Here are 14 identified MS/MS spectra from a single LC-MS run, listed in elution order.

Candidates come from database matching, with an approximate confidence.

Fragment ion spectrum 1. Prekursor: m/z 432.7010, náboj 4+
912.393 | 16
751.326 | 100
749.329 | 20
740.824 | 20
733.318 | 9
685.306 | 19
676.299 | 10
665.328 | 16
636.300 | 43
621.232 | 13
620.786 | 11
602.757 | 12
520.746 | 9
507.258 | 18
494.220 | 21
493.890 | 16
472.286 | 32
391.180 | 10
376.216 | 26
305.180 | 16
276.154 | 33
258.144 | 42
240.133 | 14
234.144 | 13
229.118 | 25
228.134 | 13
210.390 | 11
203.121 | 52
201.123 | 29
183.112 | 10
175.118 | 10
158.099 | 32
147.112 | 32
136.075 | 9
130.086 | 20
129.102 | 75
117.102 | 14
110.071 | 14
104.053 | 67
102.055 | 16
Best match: MVQEAEKYKDDDEK (confidence 0.99)
Fragment ions: immonium E = 102.06 | immonium M = 104.05 | y1-H2O = 129.10 | y1-NH3 = 130.09 | immonium Y = 136.08 | y1 = 147.11 | a2 = 203.12 | y2-H2O = 258.14 | y2 = 276.15 | y3 = 391.18 | y8++ = 520.75 | y10++ = 620.79 | y5 = 621.23 | y11-H2O++ = 676.30 | y11++ = 685.31 | y12-NH3++ = 740.82 | y6 = 749.33 | y7 = 912.39

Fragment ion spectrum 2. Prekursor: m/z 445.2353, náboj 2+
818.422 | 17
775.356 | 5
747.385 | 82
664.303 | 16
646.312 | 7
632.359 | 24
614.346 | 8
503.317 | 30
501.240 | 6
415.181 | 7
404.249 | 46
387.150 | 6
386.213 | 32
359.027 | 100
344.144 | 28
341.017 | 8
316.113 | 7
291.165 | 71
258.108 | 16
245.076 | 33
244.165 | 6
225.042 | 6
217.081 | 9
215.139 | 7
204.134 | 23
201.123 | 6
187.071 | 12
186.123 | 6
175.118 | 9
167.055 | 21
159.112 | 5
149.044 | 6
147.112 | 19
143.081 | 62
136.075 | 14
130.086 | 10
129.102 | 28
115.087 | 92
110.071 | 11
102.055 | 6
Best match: AADEVISGK (confidence 0.99)
Fragment ions: immonium E = 102.06 | a2 = 115.09 | y1-H2O = 129.10 | y1-NH3 = 130.09 | b2 = 143.08 | y1 = 147.11 | y2-H2O = 186.12 | int AD = 187.07 | int IS = 201.12 | y2 = 204.13 | int DE-CO = 217.08 | int DE = 245.08 | b3 = 258.11 | y3 = 291.17 | int ADE = 316.11 | int DEV = 344.14 | b4 = 387.15 | y4 = 404.25 | int ADEV = 415.18 | y5 = 503.32 | y6-H2O = 614.35 | y6 = 632.36 | y7 = 747.39 | y8 = 818.42

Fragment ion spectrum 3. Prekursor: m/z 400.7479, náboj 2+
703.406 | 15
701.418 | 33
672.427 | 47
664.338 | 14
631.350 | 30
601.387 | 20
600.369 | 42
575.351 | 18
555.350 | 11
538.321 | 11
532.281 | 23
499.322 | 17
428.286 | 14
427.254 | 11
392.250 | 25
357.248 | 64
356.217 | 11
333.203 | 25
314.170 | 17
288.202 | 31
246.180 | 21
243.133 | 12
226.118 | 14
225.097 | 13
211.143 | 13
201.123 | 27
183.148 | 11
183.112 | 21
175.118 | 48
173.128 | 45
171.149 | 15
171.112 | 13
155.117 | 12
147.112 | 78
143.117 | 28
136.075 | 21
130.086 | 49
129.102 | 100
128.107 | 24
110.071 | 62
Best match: VTTAAPLK (confidence 0.99)
Fragment ions: y1-H2O = 129.10 | y1-NH3 = 130.09 | y1 = 147.11 | a2 = 173.13 | b2-H2O = 183.11 | b2 = 201.12 | y3 = 357.25 | y4 = 428.29 | y5 = 499.32 | y6 = 600.37 | y7 = 701.42

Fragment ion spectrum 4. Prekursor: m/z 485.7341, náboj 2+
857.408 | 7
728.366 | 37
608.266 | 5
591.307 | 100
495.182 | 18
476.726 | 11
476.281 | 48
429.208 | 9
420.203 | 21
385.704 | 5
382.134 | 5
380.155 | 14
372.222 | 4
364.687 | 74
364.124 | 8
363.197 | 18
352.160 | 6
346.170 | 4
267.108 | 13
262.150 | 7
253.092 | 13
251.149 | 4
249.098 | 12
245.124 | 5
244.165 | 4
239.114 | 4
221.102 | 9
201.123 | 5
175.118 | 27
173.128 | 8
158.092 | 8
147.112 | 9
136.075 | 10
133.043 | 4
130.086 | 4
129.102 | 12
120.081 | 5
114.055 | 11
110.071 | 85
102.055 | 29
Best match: [Acetyl]-AEHDLTSR (confidence 0.99)
Fragment ions: immonium E = 102.06 | immonium H = 110.07 | b1 = 114.06 | y1-NH3 = 158.09 | y1 = 175.12 | int EH-CO = 239.11 | y2-NH3 = 245.12 | int EH-H2O = 249.10 | int HD = 253.09 | y2 = 262.15 | int EH = 267.11 | y3-NH3 = 346.17 | a3 = 352.16 | y3 = 363.20 | int EHD-H2O = 364.12 | y6++ = 364.69 | b3 = 380.16 | int EHD = 382.13 | y7-H2O++ = 420.20 | y7++ = 429.21 | y4 = 476.28 | precursor-H2O++ = 476.73 | b4 = 495.18 | y5 = 591.31 | b5 = 608.27 | y6 = 728.37 | y7 = 857.41

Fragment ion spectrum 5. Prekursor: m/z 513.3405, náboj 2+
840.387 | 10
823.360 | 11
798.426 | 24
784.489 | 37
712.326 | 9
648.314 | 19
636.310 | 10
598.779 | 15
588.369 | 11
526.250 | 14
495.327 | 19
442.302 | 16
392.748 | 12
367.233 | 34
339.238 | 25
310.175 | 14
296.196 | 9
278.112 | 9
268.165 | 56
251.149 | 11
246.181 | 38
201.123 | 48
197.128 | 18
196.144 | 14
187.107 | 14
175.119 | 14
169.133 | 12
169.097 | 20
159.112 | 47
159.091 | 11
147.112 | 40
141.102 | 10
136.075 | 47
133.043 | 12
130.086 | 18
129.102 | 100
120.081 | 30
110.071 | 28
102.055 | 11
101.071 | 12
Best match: KLPVLQVTK (confidence 0.95)
Fragment ions: immonium Q = 101.07 | y1-H2O = 129.10 | y1-NH3 = 130.09 | y1 = 147.11 | b3 = 339.24 | y7++ = 392.75 | y5 = 588.37 | y7 = 784.49

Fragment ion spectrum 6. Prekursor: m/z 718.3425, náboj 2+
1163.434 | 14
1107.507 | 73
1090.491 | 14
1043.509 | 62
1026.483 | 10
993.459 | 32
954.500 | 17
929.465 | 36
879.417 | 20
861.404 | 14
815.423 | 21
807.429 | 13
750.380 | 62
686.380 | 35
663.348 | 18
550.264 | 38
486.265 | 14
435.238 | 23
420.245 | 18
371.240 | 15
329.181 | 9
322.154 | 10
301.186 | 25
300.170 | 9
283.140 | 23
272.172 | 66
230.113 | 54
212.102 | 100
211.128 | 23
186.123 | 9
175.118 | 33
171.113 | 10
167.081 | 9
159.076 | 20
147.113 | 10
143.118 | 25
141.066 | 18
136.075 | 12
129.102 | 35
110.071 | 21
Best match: GTAVNNESIDIM[Oxidation]R (confidence 0.90)
Fragment ions: b2-H2O = 141.07 | int AV-CO = 143.12 | b2 = 159.08 | int AV = 171.11 | y1 = 175.12 | b3-H2O = 212.10 | b3 = 230.11 | a4 = 301.19 | y2 = 322.15 | b4 = 329.18 | y3-CH4SO = 371.24 | y3 = 435.24 | y4-CH4SO = 486.27 | y4 = 550.26 | y5 = 663.35 | y6-CH4SO = 686.38 | y6 = 750.38 | y7-CH4SO = 815.42 | y7-H2O = 861.40 | y7 = 879.42 | y8-CH4SO = 929.47 | y8 = 993.46 | y9-CH4SO = 1043.51 | y9 = 1107.51

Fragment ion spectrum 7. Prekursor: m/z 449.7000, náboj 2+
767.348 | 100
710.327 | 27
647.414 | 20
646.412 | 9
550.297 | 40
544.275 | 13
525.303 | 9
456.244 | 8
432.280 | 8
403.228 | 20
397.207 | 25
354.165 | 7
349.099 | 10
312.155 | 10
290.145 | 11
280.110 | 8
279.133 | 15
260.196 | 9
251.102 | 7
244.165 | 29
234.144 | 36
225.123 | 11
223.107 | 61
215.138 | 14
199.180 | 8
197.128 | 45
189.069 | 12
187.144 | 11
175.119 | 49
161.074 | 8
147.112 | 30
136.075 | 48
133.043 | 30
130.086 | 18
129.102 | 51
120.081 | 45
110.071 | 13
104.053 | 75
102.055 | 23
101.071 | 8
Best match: MGC[Carbamidomethyl]FLDR (confidence 0.99)
Fragment ions: immonium M = 104.05 | immonium F = 120.08 | immonium C(cam) = 133.04 | a2 = 161.07 | y1 = 175.12 | b2 = 189.07 | y2 = 290.15 | b3 = 349.10 | y3 = 403.23 | y4 = 550.30 | y5 = 710.33 | y6 = 767.35

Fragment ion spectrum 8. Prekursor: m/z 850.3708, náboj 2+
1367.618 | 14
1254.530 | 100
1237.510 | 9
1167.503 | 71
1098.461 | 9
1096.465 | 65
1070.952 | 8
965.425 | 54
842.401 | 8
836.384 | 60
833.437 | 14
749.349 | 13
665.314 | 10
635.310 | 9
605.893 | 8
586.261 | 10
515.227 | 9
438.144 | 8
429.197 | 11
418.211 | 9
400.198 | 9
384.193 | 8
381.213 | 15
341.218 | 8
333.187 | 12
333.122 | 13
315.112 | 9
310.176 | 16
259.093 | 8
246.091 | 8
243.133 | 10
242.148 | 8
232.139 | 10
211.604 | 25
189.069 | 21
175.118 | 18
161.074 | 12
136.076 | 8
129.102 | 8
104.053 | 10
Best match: GMGSLSAMESNTNSASR (confidence 0.99)
Fragment ions: immonium M = 104.05 | a2 = 161.07 | y1 = 175.12 | b2 = 189.07 | b3 = 246.09 | b4-H2O = 315.11 | b4 = 333.12 | y3 = 333.19 | b6-H2O = 515.23 | b7-H2O = 586.26 | y6 = 635.31 | y7 = 749.35 | y8 = 836.38 | y9 = 965.43 | y10 = 1096.47 | y11 = 1167.50 | y12-NH3 = 1237.51 | y12 = 1254.53 | y13 = 1367.62

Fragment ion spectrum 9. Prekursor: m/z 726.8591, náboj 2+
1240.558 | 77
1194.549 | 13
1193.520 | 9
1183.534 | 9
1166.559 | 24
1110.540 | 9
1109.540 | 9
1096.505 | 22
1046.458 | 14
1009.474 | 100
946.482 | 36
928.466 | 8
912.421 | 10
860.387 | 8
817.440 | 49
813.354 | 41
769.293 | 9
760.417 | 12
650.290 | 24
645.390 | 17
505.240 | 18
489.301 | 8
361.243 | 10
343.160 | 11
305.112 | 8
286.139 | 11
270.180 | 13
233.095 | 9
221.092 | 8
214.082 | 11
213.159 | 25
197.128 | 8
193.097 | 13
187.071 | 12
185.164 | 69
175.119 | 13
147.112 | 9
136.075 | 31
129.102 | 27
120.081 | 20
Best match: LVGSSPVYSEC[Carbamidomethyl]VR (confidence 0.99)
Fragment ions: immonium Y = 136.08 | y1 = 175.12 | a2 = 185.16 | int PV = 197.13 | b2 = 213.16 | b3 = 270.18 | y8++ = 505.24 | y5 = 650.29 | y6 = 813.35 | y7 = 912.42 | y8 = 1009.47 | y9 = 1096.51 | y10 = 1183.53 | y11 = 1240.56

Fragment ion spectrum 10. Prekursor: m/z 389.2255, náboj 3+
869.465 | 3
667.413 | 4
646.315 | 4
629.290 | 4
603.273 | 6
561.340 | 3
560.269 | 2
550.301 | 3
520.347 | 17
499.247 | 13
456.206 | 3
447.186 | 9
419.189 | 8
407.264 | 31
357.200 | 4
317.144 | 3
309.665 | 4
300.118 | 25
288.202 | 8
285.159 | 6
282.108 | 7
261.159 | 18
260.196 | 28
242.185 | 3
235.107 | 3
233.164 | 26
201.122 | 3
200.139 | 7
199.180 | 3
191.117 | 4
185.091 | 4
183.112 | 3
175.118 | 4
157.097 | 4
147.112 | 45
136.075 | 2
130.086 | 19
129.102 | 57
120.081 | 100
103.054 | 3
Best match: AKPSDFLFLK (confidence 0.99)
Fragment ions: immonium F = 120.08 | y1-H2O = 129.10 | y1-NH3 = 130.09 | y1 = 147.11 | int PS-CO = 157.10 | b2-NH3 = 183.11 | int PS = 185.09 | b2 = 200.14 | int FL-CO = 233.16 | y2-H2O = 242.19 | y2 = 260.20 | int FL = 261.16 | int PSD-H2O = 282.11 | int PSD = 300.12 | y3 = 407.26 | int PSDF = 447.19 | b5 = 499.25 | y4 = 520.35 | int PSDFL = 560.27 | b6-NH3 = 629.29 | b6 = 646.32 | y5 = 667.41 | y7 = 869.47

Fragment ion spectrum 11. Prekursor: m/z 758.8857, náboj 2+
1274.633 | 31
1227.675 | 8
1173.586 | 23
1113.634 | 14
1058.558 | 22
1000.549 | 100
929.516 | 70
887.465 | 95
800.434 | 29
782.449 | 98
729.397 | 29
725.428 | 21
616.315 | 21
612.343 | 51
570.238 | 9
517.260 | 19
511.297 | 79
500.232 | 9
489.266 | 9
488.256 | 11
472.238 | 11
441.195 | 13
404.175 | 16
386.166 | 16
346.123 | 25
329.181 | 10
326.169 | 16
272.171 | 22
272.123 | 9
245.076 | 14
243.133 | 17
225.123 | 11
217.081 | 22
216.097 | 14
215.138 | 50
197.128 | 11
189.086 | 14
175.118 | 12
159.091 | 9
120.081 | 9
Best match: EITDEFGLTPAAPR (confidence 0.99)
Fragment ions: immonium F = 120.08 | y1 = 175.12 | int TD-CO = 189.09 | a2 = 215.14 | int TD = 217.08 | b2-H2O = 225.12 | b2 = 243.13 | int DE = 245.08 | y2 = 272.17 | b3-H2O = 326.17 | int TDE = 346.12 | b4-H2O = 441.20 | y5 = 511.30 | b5-H2O = 570.24 | y6 = 612.34 | y7 = 725.43 | y8 = 782.45 | y9 = 929.52 | y10 = 1058.56 | y11 = 1173.59 | y12 = 1274.63

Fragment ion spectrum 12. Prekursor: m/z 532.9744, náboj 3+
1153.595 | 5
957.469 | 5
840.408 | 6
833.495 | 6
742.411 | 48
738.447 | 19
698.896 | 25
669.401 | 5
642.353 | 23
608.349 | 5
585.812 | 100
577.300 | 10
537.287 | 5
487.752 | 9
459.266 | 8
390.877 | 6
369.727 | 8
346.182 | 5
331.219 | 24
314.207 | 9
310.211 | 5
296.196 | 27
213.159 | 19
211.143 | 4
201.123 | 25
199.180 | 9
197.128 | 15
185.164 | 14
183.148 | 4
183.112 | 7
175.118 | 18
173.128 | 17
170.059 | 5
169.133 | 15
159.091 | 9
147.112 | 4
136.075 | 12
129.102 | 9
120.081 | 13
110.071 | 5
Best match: ISLLPVLQAESDRR (confidence 0.99)
Fragment ions: int PV-CO = 169.13 | a2 = 173.13 | y1 = 175.12 | b2-H2O = 183.11 | int LP-CO = 183.15 | int VL-CO = 185.16 | int PV = 197.13 | b2 = 201.12 | int LP = 211.14 | int VL = 213.16 | b3-H2O = 296.20 | int LPV = 310.21 | b3 = 314.21 | y2 = 331.22 | y8++ = 487.75 | y9++ = 537.29 | y10-NH3++ = 577.30 | y10++ = 585.81 | y11++ = 642.35 | y12++ = 698.90 | y13++ = 742.41 | y8-NH3 = 957.47 | y10-NH3 = 1153.60

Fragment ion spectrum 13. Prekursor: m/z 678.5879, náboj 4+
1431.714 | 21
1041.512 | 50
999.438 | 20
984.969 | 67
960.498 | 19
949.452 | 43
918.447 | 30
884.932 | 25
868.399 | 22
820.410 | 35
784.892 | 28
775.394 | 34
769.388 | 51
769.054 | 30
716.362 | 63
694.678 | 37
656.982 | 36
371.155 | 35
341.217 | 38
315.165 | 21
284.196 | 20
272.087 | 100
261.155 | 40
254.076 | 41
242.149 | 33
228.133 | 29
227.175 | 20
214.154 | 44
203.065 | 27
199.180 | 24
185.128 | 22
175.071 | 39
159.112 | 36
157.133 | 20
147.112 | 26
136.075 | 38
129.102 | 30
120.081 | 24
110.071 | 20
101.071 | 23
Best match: DSSVQILAEEAHPLDRFDEQAVNK (confidence 0.90)
Fragment ions: immonium Q = 101.07 | immonium H = 110.07 | immonium F = 120.08 | y1-H2O = 129.10 | y1 = 147.11 | int LA-CO = 157.13 | a2 = 175.07 | int LA = 185.13 | int IL-CO = 199.18 | b2 = 203.07 | int QI-CO = 214.15 | int IL = 227.18 | int VQ = 228.13 | int QI = 242.15 | y2 = 261.16 | b3-H2O = 272.09 | int SVQ = 315.17 | int VQI = 341.22 | b4-H2O = 371.16 | y17+++ = 656.98 | y18+++ = 694.68 | y12++ = 716.36 | y13++ = 784.89 | y14++ = 820.41 | y15++ = 884.93 | y16++ = 949.45 | y17++ = 984.97 | y18++ = 1041.51 | y12 = 1431.71

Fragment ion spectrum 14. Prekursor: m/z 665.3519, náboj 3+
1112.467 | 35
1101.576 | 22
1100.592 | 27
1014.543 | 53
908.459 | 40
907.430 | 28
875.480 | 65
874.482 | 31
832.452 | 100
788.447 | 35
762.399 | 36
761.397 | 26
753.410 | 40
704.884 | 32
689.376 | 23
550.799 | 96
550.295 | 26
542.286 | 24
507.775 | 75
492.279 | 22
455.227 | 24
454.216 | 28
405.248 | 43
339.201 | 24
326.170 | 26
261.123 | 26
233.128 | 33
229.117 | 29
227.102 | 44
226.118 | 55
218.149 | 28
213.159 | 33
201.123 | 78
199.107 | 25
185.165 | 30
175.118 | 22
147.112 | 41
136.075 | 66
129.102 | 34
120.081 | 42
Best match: DLPYPPPLSPEVQEIATK (confidence 0.98)
Fragment ions: y1-H2O = 129.10 | immonium Y = 136.08 | y1 = 147.11 | int PE-CO = 199.11 | a2 = 201.12 | int PE = 227.10 | b2 = 229.12 | int PY-CO = 233.13 | int PY = 261.12 | b3 = 326.17 | int PPPL = 405.25 | int PYPP = 455.23 | int PPPLS = 492.28 | y9++ = 507.78 | y10-H2O++ = 542.29 | y6 = 689.38 | y13++ = 704.88 | y14++ = 753.41 | y7 = 788.45 | y9 = 1014.54 | y10 = 1101.58

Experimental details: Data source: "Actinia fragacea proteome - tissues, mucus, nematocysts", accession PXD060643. The sample was sourced from Actinia fragacea. SDT lysis with sonication (tissues homogenised), FASP with trypsin digestion, C18 desalting; nano-LC-MS/MS on PepMap C18 column, Q Exactive HF, positive mode, data-dependent top-15 acquisition. Experimental condition: material: nematocysts; extract: SDT buffer protein extract, trypsin digest. Proteolytic enzyme: trypsin. MS/MS acquired on Q Exactive HF.